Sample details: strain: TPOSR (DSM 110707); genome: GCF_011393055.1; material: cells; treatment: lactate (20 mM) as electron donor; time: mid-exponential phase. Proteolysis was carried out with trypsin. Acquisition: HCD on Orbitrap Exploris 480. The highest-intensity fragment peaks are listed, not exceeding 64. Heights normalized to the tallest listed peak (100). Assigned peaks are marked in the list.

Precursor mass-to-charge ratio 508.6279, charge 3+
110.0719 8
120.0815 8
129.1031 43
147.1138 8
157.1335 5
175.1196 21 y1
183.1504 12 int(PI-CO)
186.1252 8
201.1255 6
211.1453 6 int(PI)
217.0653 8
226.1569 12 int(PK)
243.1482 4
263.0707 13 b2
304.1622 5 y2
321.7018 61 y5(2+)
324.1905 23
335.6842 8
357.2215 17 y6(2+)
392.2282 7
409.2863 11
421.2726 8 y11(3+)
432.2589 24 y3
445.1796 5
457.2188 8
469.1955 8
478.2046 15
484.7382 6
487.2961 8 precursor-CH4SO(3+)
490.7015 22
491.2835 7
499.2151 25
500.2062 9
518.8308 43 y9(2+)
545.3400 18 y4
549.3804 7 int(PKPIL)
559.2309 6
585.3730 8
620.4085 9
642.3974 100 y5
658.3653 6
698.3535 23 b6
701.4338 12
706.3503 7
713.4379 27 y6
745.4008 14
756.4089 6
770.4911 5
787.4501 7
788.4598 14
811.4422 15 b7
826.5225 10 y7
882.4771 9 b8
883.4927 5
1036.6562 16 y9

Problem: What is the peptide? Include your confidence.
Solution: M[Oxidation]DPKPILAPIKER (0.99)